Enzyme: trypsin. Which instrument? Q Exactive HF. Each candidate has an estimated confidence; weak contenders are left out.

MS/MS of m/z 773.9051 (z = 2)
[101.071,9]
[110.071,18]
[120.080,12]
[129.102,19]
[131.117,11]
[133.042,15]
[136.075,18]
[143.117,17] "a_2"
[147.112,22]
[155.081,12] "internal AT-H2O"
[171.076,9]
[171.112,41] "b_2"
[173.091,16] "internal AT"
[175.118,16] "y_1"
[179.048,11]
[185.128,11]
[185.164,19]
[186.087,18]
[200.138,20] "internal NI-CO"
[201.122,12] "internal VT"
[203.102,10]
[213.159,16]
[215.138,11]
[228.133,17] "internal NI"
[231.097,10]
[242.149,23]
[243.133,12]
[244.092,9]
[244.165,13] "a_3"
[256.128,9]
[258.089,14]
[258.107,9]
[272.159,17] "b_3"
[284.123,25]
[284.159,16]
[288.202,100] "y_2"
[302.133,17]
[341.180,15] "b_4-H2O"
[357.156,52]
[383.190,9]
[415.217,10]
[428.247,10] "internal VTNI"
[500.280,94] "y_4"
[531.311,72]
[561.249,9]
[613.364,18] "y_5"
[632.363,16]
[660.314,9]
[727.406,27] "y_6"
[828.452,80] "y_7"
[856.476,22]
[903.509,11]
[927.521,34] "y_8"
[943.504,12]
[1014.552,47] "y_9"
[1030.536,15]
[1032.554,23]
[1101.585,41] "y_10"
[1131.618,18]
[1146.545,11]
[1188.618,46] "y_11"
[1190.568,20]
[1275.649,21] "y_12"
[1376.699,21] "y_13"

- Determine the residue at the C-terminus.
  R (arginine).

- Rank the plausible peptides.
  {"VATSSSSVTNIPDLR": "99%"}